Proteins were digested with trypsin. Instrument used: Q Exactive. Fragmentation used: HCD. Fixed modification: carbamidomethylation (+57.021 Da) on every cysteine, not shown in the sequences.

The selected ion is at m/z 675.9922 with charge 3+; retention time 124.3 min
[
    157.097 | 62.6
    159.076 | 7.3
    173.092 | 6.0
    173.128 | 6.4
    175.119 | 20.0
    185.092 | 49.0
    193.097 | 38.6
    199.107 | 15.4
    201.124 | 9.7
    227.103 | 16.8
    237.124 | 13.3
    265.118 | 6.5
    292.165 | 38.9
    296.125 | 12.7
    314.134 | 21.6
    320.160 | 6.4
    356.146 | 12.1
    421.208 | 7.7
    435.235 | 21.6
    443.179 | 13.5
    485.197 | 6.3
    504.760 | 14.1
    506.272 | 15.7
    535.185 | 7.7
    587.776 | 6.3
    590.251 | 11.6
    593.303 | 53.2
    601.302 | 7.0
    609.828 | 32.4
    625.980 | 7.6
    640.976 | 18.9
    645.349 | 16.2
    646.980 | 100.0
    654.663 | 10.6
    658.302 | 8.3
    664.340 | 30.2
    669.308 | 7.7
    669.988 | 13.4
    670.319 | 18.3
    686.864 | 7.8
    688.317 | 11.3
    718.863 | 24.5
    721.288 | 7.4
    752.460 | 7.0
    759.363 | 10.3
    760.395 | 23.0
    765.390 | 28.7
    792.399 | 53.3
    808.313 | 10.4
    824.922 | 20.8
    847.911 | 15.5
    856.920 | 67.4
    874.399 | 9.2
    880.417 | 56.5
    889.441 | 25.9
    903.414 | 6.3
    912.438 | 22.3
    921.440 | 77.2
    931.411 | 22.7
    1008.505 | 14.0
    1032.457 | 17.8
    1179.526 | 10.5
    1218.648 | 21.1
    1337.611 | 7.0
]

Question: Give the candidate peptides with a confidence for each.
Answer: SPEEFM(ox)APLKDTASAPYR
Confidence: very high, 99%

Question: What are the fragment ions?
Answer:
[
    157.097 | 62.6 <a2>
    159.076 | 7.3 <int(AS)>
    173.092 | 6.0 <int(TA)>
    173.128 | 6.4 <?>
    175.119 | 20.0 <y1>
    185.092 | 49.0 <b2>
    193.097 | 38.6 <?>
    199.107 | 15.4 <int(PE-CO)>
    201.124 | 9.7 <?>
    227.103 | 16.8 <int(PE)>
    237.124 | 13.3 <?>
    265.118 | 6.5 <?>
    292.165 | 38.9 <?>
    296.125 | 12.7 <b3-H2O>
    314.134 | 21.6 <b3>
    320.160 | 6.4 <?>
    356.146 | 12.1 <int(PEE)>
    421.208 | 7.7 <?>
    435.235 | 21.6 <y3>
    443.179 | 13.5 <b4>
    485.197 | 6.3 <?>
    504.760 | 14.1 <y9^2>
    506.272 | 15.7 <y4>
    535.185 | 7.7 <?>
    587.776 | 6.3 <?>
    590.251 | 11.6 <b5>
    593.303 | 53.2 <y5>
    601.302 | 7.0 <?>
    609.828 | 32.4 <y11^2>
    625.980 | 7.6 <?>
    640.976 | 18.9 <?>
    645.349 | 16.2 <y12^2>
    646.980 | 100.0 <y17^3>
    654.663 | 10.6 <prec-CH4SO^3>
    658.302 | 8.3 <?>
    664.340 | 30.2 <y6>
    669.308 | 7.7 <?>
    669.988 | 13.4 <prec-H2O^3>
    670.319 | 18.3 <prec-NH3^3>
    686.864 | 7.8 <y13-CH4SO^2>
    688.317 | 11.3 <?>
    718.863 | 24.5 <y13^2>
    721.288 | 7.4 <int(PEEFM(ox)A)>
    752.460 | 7.0 <?>
    759.363 | 10.3 <?>
    760.395 | 23.0 <y14-CH4SO^2>
    765.390 | 28.7 <y7>
    792.399 | 53.3 <y14^2>
    808.313 | 10.4 <b7>
    824.922 | 20.8 <y15-CH4SO^2>
    847.911 | 15.5 <y15-H2O^2>
    856.920 | 67.4 <y15^2>
    874.399 | 9.2 <?>
    880.417 | 56.5 <y8>
    889.441 | 25.9 <y16-CH4SO^2>
    903.414 | 6.3 <?>
    912.438 | 22.3 <y16-H2O^2>
    921.440 | 77.2 <y16^2>
    931.411 | 22.7 <?>
    1008.505 | 14.0 <y9>
    1032.457 | 17.8 <?>
    1179.526 | 10.5 <?>
    1218.648 | 21.1 <y11>
    1337.611 | 7.0 <?>
]